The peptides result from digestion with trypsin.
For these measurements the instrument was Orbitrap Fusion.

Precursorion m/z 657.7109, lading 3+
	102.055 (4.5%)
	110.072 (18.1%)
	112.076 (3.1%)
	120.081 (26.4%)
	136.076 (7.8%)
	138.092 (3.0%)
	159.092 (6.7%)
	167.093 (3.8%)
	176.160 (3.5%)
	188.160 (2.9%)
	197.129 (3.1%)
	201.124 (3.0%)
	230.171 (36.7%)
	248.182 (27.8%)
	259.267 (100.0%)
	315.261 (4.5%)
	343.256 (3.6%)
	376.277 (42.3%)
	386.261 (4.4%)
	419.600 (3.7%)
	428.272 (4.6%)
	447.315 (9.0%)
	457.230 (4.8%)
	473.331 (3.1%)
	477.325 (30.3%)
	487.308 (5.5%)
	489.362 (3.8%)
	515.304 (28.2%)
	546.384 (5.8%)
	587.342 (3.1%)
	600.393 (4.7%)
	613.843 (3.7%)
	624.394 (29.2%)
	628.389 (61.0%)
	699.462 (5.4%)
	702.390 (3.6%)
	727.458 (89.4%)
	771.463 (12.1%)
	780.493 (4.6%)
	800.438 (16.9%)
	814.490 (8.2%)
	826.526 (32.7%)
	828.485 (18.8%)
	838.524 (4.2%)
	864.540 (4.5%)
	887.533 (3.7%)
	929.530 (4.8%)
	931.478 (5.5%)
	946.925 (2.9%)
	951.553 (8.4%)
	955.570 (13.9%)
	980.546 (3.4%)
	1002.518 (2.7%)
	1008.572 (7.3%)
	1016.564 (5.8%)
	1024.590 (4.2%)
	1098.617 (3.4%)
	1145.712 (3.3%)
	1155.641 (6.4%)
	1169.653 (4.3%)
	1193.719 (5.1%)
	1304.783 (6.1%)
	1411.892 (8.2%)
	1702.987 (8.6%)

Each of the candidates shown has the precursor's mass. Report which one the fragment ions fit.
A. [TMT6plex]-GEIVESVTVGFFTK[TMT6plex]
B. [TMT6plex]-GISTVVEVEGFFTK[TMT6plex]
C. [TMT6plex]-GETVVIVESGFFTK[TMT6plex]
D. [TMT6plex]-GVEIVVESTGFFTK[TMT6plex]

The answer is D, [TMT6plex]-GVEIVVESTGFFTK[TMT6plex].

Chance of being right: 0.99
Fragment matches: 376.277 is y1 | 477.325 is y2 | 624.394 is y3 | 771.463 is y4 | 828.485 is y5 | 929.530 is y6 | 1016.564 is y7 | 386.261 is b2 | 515.304 is b3 | 628.389 is b4 | 727.458 is b5 | 826.526 is b6 | 955.570 is b7 | 1024.590 is b8-H2O | 487.308 is a3 | 600.393 is a4 | 699.462 is a5 | 102.055 is immonium E | 120.081 is immonium F | 230.171 is tag ion